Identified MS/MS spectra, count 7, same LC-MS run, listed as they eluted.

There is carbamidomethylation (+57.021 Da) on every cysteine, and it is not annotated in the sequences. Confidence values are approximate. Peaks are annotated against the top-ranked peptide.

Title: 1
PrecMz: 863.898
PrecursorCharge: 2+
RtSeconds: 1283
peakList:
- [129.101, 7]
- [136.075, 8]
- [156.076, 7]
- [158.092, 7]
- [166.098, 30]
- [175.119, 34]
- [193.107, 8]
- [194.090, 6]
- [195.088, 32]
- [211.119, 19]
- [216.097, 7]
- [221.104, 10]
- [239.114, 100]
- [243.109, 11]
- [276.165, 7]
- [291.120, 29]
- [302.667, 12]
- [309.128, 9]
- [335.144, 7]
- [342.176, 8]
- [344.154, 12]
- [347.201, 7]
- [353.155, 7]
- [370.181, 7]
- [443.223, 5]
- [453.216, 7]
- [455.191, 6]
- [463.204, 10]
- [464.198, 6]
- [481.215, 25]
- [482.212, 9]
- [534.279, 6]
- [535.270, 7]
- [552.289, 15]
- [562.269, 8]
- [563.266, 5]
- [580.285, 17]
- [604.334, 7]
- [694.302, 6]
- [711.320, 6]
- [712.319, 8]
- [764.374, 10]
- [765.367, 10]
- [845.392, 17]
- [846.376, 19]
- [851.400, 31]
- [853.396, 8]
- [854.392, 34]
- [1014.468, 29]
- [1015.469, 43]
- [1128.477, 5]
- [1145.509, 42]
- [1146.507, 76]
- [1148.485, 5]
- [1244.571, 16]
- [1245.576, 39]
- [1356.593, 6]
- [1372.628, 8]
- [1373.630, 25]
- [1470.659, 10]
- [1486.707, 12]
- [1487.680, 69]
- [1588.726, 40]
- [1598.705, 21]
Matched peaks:
175.119,y1+ +R
276.165,y2+ +T
347.201,y3+ +A
604.334,y6+ +GSL
764.374,y7+ +C
851.400,y8+ +S
1014.468,y9+ +Y
1145.509,y10+ +M
1244.571,y11+ +V
1372.628,y12+ +Q
239.114,b2+ +HT
353.155,b3+ +N
481.215,b4+ +Q
580.285,b5+ +V
711.320,b6+ +M
158.092,y1-NH3+
1128.477,y10-NH3+
221.104,b2-H2O+
335.144,b3-H2O+
463.204,b4-H2O+
562.269,b5-H2O+
563.266,b5-NH3+
694.302,b6-NH3+
211.119,a2+
552.289,a5+
854.392,prec-NH3++
216.097,internal-TN
243.109,internal-NQ
342.176,internal-NQV
344.154,internal-TNQ
443.223,internal-TNQV
136.075,imm. Y
712.319,b6+ iso1
1015.469,y9+ iso1
1146.507,y10+ iso1
1245.576,y11+ iso1
1373.630,y12+ iso1
Candidate: HTNQVMYSCGSLATR isolated at M+2 [firm]
Molecular formula: C70H113N23O24S2
Monoisotopic mass: 1723.7770 Da
Intensity explained: 64%
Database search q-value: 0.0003
Neutral mass: 1725.781 Da (M+2 peak)

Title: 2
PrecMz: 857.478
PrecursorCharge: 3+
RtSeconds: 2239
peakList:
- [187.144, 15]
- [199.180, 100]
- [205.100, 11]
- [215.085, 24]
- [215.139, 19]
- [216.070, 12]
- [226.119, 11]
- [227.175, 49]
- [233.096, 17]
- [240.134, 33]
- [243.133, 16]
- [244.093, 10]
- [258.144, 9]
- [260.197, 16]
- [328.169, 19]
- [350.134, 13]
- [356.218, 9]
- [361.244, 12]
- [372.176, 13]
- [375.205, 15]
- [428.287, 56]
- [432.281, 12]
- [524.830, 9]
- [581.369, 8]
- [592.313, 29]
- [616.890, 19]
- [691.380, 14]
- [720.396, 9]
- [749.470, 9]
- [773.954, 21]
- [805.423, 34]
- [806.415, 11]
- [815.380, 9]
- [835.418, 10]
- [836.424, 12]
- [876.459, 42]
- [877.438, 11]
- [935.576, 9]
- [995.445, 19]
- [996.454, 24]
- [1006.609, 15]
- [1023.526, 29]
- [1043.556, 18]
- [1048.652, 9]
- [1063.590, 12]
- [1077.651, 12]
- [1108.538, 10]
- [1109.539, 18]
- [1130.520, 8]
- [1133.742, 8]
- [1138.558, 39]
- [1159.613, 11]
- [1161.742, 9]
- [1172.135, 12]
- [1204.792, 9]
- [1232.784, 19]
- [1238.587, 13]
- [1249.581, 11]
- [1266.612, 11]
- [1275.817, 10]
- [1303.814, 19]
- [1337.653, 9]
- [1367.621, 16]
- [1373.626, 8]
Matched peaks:
260.197,y2+ +IK
361.244,y3+ +T
432.281,y4+ +A
592.313,y5+ +C
691.380,y6+ +V
805.423,y7+ +N
876.459,y8+ +A
1023.526,y9+ +F
1138.558,y10+ +D
1266.612,y11+ +Q
1337.653,y12+ +A
1043.556,y19++
1172.135,y21++ +EK
227.175,b2+ +LI
356.218,b3+ +E
581.369,b5+ +KP
1048.652,b9+
524.830,b9++
1161.742,b10+ +L
1232.784,b11+ +A
616.890,b11++
1303.814,b12+ +A
773.954,b14++ +QD
1249.581,y11-NH3+
199.180,a2+
1133.742,a10+
1275.817,a12+
187.144,internal-IT-CO
215.139,internal-IT
240.134,internal-EK-H2O
243.133,internal-IE
244.093,internal-QD
258.144,internal-EK
Candidate: LIEKPRPITLAAQDFANVCATIK isolated at M+1 [firm]
Molecular formula: C115H193N31O33S
Monoisotopic mass: 2568.4098 Da
Intensity explained: 60%
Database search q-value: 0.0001
Neutral mass: 2569.412 Da (M+1 peak)

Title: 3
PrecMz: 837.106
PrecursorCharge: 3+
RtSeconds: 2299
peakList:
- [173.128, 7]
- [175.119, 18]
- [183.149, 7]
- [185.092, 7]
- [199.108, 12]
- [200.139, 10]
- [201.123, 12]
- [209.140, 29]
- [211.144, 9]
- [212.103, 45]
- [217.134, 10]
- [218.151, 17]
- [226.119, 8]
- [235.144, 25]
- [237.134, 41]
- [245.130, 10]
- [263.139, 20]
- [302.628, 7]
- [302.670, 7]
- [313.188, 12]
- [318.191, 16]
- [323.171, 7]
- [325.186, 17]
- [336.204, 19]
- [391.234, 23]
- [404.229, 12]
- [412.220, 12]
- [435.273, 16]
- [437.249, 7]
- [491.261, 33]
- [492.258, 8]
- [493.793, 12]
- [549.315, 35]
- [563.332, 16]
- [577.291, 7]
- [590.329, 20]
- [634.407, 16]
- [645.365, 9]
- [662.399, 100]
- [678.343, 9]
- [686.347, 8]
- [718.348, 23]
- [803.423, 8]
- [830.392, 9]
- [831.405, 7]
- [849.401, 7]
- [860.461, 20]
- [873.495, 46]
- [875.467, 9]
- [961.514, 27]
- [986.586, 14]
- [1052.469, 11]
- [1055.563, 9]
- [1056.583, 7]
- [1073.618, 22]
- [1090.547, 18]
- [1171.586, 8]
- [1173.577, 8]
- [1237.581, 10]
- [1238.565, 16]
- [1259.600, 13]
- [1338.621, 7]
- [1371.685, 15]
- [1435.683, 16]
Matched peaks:
218.151,y2+ +AK
404.229,y3+ +W
491.261,y4+ +S
590.329,y5+ +V
860.461,y8+ +GNV
961.514,y9+ +T
1090.547,y10+ +E
1237.581,y11+ +M[Oxidation]
1338.621,y12+ +T
1435.683,y13+ +P
718.348,y13++
237.134,b2+ +HV
336.204,b3+ +V
435.273,b4+ +V
549.315,b5+ +N
662.399,b6+ +L
873.495,b8+ +PN
437.249,b8++
986.586,b9+ +L
493.793,b9++
1073.618,b10+ +S
200.139,y2-H2O+
201.123,y2-NH3+
1371.685,y13-CH4SO+
686.347,y13-CH4SO++
318.191,b3-H2O+
645.365,b6-NH3+
1056.583,b10-NH3+
209.140,a2+
634.407,a6+
183.149,internal-LP-CO
185.092,internal-SP
199.108,internal-PT
211.144,internal-LP
212.103,internal-PN
313.188,internal-VVN
325.186,internal-NLP
412.220,internal-PNLS
Candidate: HVVVNLPNLSPTM[Oxidation]ETGNVVSWAK isolated at M+1 [firm]
Molecular formula: C111H178N30O34S
Monoisotopic mass: 2507.2842 Da
Intensity explained: 73%
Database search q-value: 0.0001
Neutral mass: 2508.296 Da (M+1 peak)

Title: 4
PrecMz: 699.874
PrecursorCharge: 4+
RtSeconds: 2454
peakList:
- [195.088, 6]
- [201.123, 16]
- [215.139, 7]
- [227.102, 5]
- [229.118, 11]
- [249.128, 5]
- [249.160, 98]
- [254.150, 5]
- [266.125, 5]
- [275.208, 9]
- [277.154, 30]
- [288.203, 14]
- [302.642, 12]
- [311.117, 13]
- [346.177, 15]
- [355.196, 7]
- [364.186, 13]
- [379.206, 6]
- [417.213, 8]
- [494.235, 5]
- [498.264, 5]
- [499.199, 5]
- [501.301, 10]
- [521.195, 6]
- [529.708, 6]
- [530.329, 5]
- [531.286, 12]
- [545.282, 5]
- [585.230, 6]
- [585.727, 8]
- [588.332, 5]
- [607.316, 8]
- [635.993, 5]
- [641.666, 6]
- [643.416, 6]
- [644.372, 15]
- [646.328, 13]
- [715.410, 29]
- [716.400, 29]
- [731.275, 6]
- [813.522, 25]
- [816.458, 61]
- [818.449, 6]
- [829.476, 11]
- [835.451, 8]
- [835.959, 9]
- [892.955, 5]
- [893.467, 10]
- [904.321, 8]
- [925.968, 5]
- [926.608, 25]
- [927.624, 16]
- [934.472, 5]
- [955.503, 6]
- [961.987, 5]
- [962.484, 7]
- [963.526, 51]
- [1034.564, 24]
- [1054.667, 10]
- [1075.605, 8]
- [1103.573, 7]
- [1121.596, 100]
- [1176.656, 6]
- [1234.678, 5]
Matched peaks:
275.208,y2+ +KK
501.301,y4+ +PE
588.332,y5+ +S
716.400,y7+ +GA
829.476,y8+ +I
1075.605,y10+ +FV
1176.656,y11+ +T
835.451,y16++
229.118,b2+ +ID
607.316,b6+
934.472,b18++
201.123,a2+
835.959,y16++ iso1
Candidate: IDLGAHIDGFSSVIGHTFVIGASPEKK isolated at M+1 [good]
Molecular formula: C127H199N33O38
Monoisotopic mass: 2794.4654 Da
Intensity explained: 15%
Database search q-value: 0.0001
Neutral mass: 2795.467 Da (M+1 peak)

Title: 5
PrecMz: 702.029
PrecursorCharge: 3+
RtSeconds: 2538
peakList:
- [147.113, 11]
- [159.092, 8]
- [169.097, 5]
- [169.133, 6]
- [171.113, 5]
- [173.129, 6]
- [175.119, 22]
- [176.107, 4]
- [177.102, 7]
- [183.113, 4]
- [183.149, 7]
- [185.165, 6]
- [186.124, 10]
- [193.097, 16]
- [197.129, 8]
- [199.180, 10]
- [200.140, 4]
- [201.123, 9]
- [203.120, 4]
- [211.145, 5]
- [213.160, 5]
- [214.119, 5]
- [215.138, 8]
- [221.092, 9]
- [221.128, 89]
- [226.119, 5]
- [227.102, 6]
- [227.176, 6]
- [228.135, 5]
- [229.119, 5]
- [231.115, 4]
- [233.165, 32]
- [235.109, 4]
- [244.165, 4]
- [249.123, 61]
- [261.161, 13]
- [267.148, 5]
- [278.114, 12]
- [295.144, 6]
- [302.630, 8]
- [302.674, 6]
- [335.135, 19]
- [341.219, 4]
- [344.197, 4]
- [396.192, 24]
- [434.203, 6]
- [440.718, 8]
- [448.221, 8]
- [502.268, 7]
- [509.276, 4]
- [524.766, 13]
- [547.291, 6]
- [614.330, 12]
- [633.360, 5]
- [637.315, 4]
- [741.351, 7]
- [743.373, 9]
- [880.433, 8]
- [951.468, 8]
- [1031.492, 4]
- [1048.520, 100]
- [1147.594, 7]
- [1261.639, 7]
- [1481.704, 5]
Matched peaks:
175.119,y1+ +R
614.330,y4+ +YLY
743.373,y5+ +E
880.433,y6+ +H
440.718,y6++
951.468,y7+ +A
1048.520,y8+ +P
524.766,y8++
1147.594,y9+ +V
1261.639,y10+ +N
1481.704,y12+ +GY
249.123,b2+ +TF
396.192,b3+ +F
509.276,b4+ +I
1031.492,y8-NH3+
231.115,b2-H2O+
221.128,a2+
169.097,internal-PA
169.133,internal-VP-CO
171.113,internal-LG
186.124,internal-NV-CO
193.097,internal-GY-CO
197.129,internal-VP
199.180,internal-IL-CO
214.119,internal-NV
221.092,internal-GY
227.176,internal-IL
233.165,internal-FI-CO
261.161,internal-FI
267.148,internal-FF-CO
278.114,internal-YN
295.144,internal-FF
335.135,internal-GYN
434.203,internal-GYNV
448.221,internal-LGYN
Candidate: TFFILGYNVPAHEYLYR isolated at M+1 [firm]
Molecular formula: C103H143N23O25
Monoisotopic mass: 2102.0625 Da
Intensity explained: 77%
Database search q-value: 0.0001
Neutral mass: 2103.065 Da (M+1 peak)

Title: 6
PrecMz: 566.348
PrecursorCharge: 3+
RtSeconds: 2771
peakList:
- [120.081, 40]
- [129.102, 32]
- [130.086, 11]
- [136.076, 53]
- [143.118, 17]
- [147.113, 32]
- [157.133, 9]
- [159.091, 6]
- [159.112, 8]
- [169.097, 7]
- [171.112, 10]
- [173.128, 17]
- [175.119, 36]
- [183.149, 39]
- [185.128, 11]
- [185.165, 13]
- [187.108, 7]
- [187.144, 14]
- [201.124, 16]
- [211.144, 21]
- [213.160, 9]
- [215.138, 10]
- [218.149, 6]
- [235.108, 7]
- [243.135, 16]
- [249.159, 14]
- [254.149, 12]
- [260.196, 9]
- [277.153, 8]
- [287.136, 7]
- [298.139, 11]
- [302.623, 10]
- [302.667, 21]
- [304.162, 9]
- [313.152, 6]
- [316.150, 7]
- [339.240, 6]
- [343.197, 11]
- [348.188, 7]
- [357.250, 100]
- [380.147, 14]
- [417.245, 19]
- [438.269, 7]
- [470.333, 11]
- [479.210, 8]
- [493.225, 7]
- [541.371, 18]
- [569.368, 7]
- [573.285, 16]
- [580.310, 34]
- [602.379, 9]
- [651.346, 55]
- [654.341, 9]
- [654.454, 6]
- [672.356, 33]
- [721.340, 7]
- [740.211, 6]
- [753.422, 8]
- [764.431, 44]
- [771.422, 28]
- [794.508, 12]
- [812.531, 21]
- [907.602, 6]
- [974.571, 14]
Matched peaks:
147.113,y1+ +K
260.196,y2+ +L
357.250,y3+ +P
470.333,y4+ +I
541.371,y5+ +A
654.454,y6+ +L
573.285,b5+
672.356,b6+ +V
771.422,b7+ +V
129.102,y1-H2O+
130.086,y1-NH3+
339.240,y3-H2O+
794.508,y8-H2O+
907.602,y9-H2O+
313.152,b3-H2O+
654.341,b6-H2O+
343.197,internal-GTLA
Candidate: DSKLEVVLGTLAIPLK isolated at M+1 [firm]
Molecular formula: C78H138N18O23
Monoisotopic mass: 1695.0182 Da
Intensity explained: 32%
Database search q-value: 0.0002
Neutral mass: 1696.022 Da (M+1 peak)

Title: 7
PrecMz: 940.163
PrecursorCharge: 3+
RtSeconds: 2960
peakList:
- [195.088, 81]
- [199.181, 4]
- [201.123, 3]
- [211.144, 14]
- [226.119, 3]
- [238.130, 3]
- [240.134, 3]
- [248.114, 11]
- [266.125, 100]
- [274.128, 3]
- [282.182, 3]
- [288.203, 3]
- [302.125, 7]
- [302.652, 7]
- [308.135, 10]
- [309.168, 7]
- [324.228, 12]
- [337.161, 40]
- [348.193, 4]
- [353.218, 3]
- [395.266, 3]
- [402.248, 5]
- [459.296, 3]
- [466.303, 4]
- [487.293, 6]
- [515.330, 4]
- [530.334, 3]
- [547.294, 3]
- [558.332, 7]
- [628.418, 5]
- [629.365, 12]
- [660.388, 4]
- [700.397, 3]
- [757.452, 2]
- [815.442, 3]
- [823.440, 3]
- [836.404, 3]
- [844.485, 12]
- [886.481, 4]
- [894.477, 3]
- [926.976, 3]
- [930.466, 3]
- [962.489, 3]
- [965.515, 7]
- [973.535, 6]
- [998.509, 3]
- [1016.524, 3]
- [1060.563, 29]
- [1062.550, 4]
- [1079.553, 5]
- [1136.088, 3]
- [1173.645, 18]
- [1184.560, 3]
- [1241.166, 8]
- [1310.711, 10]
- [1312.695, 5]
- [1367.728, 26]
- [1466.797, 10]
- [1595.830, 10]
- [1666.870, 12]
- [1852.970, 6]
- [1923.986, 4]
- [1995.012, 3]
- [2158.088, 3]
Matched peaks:
288.203,y2+ +LR
402.248,y3+ +N
515.330,y4+ +L
628.418,y5+ +L
757.452,y6+ +E
844.485,y7+ +S
973.535,y8+ +E
1060.563,y9+ +S
1173.645,y10+ +L
1310.711,y11+ +H
1367.728,y12+ +G
1466.797,y13+ +V
1595.830,y14+ +E
1666.870,y15+ +A
1852.970,y16+ +W
926.976,y16++
1923.986,y17+ +A
962.489,y17++
1995.012,y18+ +A
2158.088,y19+ +Y
1079.553,y19++
1136.088,y20++ +L
1241.166,y22++ +PI
195.088,b2+ +GH
266.125,b3+ +A
337.161,b4+ +A
547.294,b6+ +PI
660.388,b7+ +L
823.440,b8+ +Y
894.477,b9+ +A
965.515,b10+ +A
248.114,b3-H2O+
238.130,a3+
309.168,a4+
201.123,internal-LS
211.144,internal-PI
240.134,internal-AAP
282.182,internal-API
324.228,internal-PIL
348.193,internal-LYA
353.218,internal-AAPI
395.266,internal-APIL
487.293,internal-PILY
558.332,internal-PILYA
629.365,internal-PILYAA
Candidate: GHAAPILYAAWAEVGHLSESELLNLR isolated at M+1 [firm]
Molecular formula: C128H197N35O37
Monoisotopic mass: 2816.4610 Da
Intensity explained: 87%
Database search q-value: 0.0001
Neutral mass: 2817.467 Da (M+1 peak)

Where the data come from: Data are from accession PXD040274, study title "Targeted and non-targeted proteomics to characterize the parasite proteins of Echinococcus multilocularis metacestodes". Sample origin: Echinococcus multilocularis. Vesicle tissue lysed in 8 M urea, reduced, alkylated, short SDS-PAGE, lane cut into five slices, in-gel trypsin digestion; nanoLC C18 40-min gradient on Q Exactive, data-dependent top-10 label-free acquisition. The sample: material: metacestode vesicle tissue; method: nanoLC C18, Q Exactive, data-dependent label-free. The proteins underwent trypsin digestion. These are HCD spectra.